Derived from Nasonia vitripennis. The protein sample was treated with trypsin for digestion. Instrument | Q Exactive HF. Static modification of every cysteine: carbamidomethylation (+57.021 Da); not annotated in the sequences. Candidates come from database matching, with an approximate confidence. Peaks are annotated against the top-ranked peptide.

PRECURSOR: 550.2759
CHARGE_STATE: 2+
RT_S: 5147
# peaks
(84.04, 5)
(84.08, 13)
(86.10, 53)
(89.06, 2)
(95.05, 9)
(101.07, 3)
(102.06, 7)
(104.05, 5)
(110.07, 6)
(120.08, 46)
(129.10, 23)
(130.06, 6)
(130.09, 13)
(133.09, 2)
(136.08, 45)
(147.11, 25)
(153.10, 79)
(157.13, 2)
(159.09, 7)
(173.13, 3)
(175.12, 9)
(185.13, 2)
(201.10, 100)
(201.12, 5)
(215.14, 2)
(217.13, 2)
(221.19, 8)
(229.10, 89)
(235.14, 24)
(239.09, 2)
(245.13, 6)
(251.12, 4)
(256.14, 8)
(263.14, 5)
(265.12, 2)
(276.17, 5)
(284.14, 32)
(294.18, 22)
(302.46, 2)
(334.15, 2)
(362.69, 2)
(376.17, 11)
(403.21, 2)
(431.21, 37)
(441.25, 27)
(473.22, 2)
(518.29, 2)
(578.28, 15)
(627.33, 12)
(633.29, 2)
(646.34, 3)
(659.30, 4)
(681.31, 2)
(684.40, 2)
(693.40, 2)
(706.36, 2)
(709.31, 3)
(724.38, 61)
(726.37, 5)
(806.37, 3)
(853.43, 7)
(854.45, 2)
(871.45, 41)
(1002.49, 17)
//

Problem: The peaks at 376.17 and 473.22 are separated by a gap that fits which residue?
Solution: A residue mass of 97.05, that of proline (P), matches the observed gap of 97.05.

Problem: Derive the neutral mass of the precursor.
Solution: Applying (m/z − 1.00728) × 2 yields 1098.537 Da.

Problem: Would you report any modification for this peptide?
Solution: No modifications to list.

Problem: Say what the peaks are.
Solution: 147.11 (y1), 294.18 (y2), 441.25 (y3), 627.33 (y4), 724.38 (y5), 362.69 (y5++), 871.45 (y6), 1002.49 (y7), 229.10 (b2), 376.17 (b3), 473.22 (b4), 659.30 (b5), 806.37 (b6), 129.10 (y1-H2O), 130.09 (y1-NH3), 276.17 (y2-H2O), 201.10 (a2), 217.13 (int FP-CO), 245.13 (int FP), 256.14 (int PW-CO), 284.14 (int PW), 334.15 (int WF), 431.21 (int FPW), 578.28 (int FPWF), 84.08 (immonium K-NH3), 104.05 (immonium M), 120.08 (immonium F), 159.09 (immonium W)

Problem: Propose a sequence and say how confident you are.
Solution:
  PMFPWFFK (99%)

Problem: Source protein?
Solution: Uncharacterized protein (100118531, A0A7M6UVR8), residues 666 to 673; number of other genes with the same peptide: 1.

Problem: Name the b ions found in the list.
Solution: b2, b3, b4, b5 and b6.